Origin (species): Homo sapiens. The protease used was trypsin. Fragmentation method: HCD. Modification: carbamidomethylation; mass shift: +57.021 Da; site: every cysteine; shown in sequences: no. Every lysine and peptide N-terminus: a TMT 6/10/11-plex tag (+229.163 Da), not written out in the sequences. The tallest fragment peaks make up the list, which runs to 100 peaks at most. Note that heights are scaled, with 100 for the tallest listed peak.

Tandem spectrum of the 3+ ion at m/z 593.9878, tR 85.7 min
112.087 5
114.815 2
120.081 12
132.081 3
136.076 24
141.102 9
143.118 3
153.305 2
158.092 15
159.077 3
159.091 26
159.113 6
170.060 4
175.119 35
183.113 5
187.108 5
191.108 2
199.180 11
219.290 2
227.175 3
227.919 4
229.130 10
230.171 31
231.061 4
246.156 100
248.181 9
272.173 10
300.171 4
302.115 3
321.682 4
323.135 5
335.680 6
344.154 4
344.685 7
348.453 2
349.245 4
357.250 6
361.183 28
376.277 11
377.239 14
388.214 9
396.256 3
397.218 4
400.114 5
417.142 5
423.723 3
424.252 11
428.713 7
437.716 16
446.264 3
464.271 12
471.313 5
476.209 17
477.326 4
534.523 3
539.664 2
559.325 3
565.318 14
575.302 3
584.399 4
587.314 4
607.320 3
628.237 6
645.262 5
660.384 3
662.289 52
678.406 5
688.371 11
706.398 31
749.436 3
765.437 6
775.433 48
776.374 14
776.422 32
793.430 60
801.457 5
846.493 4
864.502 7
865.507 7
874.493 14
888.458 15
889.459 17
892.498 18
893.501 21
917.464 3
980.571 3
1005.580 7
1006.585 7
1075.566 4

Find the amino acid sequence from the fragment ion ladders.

Since the precursor at m/z 593.9878 has charge 3+, its neutral mass is 1778.942 Da.

From the C-terminus, the y series, with water plus one proton (19.018) as its origin:
y1 175.119: +156.101 = R
y2 246.156: +71.037 = A
y3 361.183: +115.027 = D
y4 476.209: +115.026 = D
y5 662.289: +186.080 = W
y7 888.458: +226.169 = a mass that would fit L/I + L/I
Final y -> MH+: 891.49 = an unresolved gap

From a start of one proton (1.007), the b ions read from the N-terminal end:
b1 377.239: +376.232 = F with the terminal +229.16
b2 464.271: +87.032 = S
b4 706.398: +242.127 = tentatively E + L/I, order unknown
b5 793.430: +87.032 = S
b6 892.498: +99.068 = V
b7 1005.580: +113.082 = L/I

Joining the ladders at b 1005.580 and y 662.289: 113.09 = L/I

These singly charged ions give only part of the sequence: FS(242.127 Da)SVLLWDDAR. I and L are not distinguished.

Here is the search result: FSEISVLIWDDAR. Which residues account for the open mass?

EI weighs 242.127, for the gap of 242.127.
Calculated mass 1778.941 Da; observed 1778.942 Da.

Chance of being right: 0.99
Fragment assignments: 112.087 (R-NH3 immonium); 120.081 (F immonium); 158.092 (y1-NH3); 159.091 (W immonium); 159.113 (int SV-CO); 175.119 (y1); 187.108 (int SV); 199.180 (int LI-CO); 227.175 (int LI); 229.130 (y2-NH3); 230.171 (tag ion); 231.061 (int DD); 246.156 (y2); 300.171 (int IW); 302.115 (int WD); 323.135 (y5-NH3^2+); 344.154 (y3-NH3); 349.245 (a1); 361.183 (y3); 377.239 (b1); 417.142 (int WDD); 446.264 (b2-H2O); 464.271 (b2); 476.209 (y4); 565.318 (a3); 575.302 (b3-H2O); 645.262 (y5-NH3); 662.289 (y5); 678.406 (a4); 706.398 (b4); 765.437 (a5); 793.430 (b5); 864.502 (a6); 865.507 (a6 isotope); 874.493 (b6-H2O); 888.458 (y7); 889.459 (y7 isotope); 892.498 (b6); 1005.580 (b7); 1006.585 (b7 isotope)